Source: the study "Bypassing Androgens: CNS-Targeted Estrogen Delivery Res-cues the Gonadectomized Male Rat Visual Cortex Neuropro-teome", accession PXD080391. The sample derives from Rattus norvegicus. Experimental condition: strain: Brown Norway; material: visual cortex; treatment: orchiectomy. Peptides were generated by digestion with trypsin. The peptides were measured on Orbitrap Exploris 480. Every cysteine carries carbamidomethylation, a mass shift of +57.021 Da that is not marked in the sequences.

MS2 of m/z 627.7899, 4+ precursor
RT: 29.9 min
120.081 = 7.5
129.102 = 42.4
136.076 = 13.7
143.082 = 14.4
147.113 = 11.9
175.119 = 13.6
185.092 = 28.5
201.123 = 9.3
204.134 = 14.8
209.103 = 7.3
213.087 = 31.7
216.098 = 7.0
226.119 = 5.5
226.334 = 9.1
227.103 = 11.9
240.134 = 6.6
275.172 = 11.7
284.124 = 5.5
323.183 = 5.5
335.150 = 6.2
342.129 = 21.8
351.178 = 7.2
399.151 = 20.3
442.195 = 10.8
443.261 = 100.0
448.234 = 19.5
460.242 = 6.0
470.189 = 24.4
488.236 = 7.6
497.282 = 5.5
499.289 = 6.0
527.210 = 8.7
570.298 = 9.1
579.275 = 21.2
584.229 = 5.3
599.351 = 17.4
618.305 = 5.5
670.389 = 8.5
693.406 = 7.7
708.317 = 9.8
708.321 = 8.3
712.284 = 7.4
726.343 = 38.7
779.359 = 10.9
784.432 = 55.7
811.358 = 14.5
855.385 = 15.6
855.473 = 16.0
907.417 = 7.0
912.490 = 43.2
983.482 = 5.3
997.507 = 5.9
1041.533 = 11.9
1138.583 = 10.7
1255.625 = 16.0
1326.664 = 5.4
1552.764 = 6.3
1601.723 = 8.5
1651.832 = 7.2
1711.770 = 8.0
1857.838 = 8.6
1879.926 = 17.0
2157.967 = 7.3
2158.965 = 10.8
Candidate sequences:
  AAAHHYGAQCDKTNKEFMLCR | 99%
Elemental formula: C105H162N34O32S3; Calculated mass: 2507.1257 Da; Mass error: +1.9 ppm; Cleavages seen: 15 of 20; Species: Rattus norvegicus; Residues the ladder does not order: A3-H4, C10-D11, K12-N14
Peak labels: 120.081 -> F immonium | 136.076 -> Y immonium | 143.082 -> b2 | 175.119 -> y1 | 323.183 -> a4 | 335.150 -> y2 | 351.178 -> b4 | 448.234 -> y3 | 460.242 -> a5 | 488.236 -> b5 | 579.275 -> y4 | 708.321 -> b7 | 726.343 -> y5 | 779.359 -> b8 | 855.385 -> y6 | 907.417 -> b9 | 983.482 -> y7 | 1326.664 -> y10 | 1601.723 -> y12 | 1711.770 -> y13-H2O | 1857.838 -> y15 | 2157.967 -> y17 | 2158.965 -> y17 13C